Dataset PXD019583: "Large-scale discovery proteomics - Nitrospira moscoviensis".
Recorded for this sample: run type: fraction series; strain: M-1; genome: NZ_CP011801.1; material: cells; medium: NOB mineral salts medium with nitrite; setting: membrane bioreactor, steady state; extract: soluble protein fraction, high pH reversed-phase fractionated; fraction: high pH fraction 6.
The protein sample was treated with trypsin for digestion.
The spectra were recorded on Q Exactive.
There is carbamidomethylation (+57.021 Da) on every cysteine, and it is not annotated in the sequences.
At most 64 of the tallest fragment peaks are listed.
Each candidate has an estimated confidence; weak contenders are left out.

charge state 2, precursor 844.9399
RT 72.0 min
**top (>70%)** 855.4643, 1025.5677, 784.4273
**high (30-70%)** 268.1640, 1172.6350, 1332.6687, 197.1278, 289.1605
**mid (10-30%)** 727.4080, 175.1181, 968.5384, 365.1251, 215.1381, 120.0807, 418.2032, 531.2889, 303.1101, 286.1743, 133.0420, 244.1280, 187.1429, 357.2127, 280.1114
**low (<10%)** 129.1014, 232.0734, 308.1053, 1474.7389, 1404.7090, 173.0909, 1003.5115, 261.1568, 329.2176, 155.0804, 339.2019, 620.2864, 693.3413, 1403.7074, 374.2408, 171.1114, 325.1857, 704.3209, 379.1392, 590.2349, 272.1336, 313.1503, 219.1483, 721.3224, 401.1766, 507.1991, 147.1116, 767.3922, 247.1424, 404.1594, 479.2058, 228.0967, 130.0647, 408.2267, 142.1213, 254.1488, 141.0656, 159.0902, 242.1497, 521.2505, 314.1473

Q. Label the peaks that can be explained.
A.
175.1181  y1
289.1605  y2
418.2032  y3
531.2889  y4
727.4080  y6
784.4273  y7
855.4643  y8
968.5384  y9
1025.5677  y10
1172.6350  y11
1332.6687  y12
1403.7074  y13
1474.7389  y14
215.1381  b2
286.1743  b3
357.2127  b4
721.3224  b7
272.1336  y2-NH3
401.1766  y3-NH3
197.1278  b2-H2O
268.1640  b3-H2O
339.2019  b4-H2O
187.1429  a2
329.2176  a4
155.0804  int GP
171.1114  int GI
173.0909  int TA
232.0734  int AC
242.1497  int GIA
244.1280  int TAA
254.1488  int GPV
280.1114  int CF-CO
303.1101  int AAC
308.1053  int CF
325.1857  int AGPV
365.1251  int CFG
379.1392  int ACF
404.1594  int TAAC
120.0807  imm F
133.0420  imm C(cam)
1404.7090  y13 isotope

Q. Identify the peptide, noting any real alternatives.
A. LTAACFGIAGPVIENR (99%)

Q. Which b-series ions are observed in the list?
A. b2, b3, b4 and b7.

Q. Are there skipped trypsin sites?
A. Count: 0.

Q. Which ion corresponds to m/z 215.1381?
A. The m/z 215.1381 peak is b2, meaning the first 2 residues (LT), charge 1+.

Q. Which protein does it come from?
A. Glucokinase (glk, A0A0K2G7X1), residues 79 to 94.